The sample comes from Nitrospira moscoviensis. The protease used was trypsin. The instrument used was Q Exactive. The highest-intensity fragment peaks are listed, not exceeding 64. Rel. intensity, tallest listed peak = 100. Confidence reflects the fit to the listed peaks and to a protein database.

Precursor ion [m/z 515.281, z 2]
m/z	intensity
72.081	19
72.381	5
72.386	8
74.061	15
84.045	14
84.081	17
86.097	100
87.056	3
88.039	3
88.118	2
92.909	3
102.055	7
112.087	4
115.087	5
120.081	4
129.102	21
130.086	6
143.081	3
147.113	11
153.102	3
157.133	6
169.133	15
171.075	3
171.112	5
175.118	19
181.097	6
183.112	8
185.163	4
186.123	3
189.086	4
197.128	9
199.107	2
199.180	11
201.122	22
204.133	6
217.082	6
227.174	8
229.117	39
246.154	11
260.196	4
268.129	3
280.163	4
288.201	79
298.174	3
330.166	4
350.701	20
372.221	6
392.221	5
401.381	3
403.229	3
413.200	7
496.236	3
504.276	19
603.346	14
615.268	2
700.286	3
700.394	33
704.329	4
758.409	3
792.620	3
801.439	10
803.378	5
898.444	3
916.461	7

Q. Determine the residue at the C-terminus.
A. Arginine, symbol R.

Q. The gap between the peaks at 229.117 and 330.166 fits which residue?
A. A gap of 101.049 fits threonine (T), residue mass 101.048.

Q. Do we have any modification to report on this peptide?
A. Negative.

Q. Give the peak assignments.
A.
ion	m/z
imm V	72.081
imm T	74.061
imm L/I	86.097
imm D	88.039
imm R-17	112.087
internal PV-28	169.133
internal TP-28	171.112
y1	175.118
internal TP-18	181.097
internal DT-28	189.086
internal PV	197.128
internal TP	199.107
a2	201.122
internal DT	217.082
b2	229.117
internal TPV-18	280.163
y2	288.201
internal TPV	298.174
b3	330.166
y6^2	350.701
y7-18^2	392.221
y3	403.229
internal DTPV	413.200
y4	504.276
y5	603.346
y6	700.394
y7	801.439
y8	916.461

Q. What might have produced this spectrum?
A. LDTPVTDIR
Confidence: 99%

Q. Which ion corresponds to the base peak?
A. At m/z 86.097: imm L/I, corresponding to the immonium ion of leucine or isoleucine.

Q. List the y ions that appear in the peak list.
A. y1, y2, y3, y4, y5, y6, y7 and y8.

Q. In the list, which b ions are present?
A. b2 and b3.